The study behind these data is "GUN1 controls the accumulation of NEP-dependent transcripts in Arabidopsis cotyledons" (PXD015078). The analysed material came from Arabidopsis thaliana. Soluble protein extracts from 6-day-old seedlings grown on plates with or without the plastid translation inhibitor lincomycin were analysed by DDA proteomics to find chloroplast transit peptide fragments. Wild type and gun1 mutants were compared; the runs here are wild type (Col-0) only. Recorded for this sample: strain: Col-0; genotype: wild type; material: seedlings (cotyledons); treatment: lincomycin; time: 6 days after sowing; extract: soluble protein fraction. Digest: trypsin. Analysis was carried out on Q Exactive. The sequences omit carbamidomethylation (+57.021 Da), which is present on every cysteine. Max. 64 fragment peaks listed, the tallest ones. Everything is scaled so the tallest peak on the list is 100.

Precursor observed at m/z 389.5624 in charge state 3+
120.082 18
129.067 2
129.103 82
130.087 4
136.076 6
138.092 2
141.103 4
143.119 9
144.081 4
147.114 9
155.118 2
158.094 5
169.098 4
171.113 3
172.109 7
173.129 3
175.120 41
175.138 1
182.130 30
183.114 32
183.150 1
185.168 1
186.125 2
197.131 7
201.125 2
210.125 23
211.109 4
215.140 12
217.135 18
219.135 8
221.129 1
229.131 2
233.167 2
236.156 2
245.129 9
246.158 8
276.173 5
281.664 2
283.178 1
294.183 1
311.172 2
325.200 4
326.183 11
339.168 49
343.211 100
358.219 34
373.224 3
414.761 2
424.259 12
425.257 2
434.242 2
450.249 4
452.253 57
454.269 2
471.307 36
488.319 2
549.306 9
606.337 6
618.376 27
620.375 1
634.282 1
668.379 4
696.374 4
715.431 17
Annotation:
mz,ion
175.120,y1 +R
246.158,y2 +A
343.211,y3 +P
172.109,y3++
471.307,y4 +K
236.156,y4++
618.376,y5 +F
715.431,y6 +P
358.219,y6++
414.761,y7++ +I
339.168,b3 +QVE[Dehydrated]
452.253,b4 +I
549.306,b5 +P
696.374,b6 +F
158.094,y1-NH3
229.131,y2-NH3
325.200,y3-H2O
326.183,y3-NH3
210.125,b2-H2O
211.109,b2-NH3
434.242,b4-H2O
311.172,a3
424.259,a4
668.379,a6
141.103,int. PA-CO
169.098,int. PA
217.135,int. PF-CO
245.129,int. PF
276.173,int. FK
373.224,int. PFK
120.082,imm(F)
Suggested sequence: QVE[Dehydrated]IPFKPAR
Confidence: 90%
Precursor mass error: +3.9 ppm
Cleavages seen: 7 of 9
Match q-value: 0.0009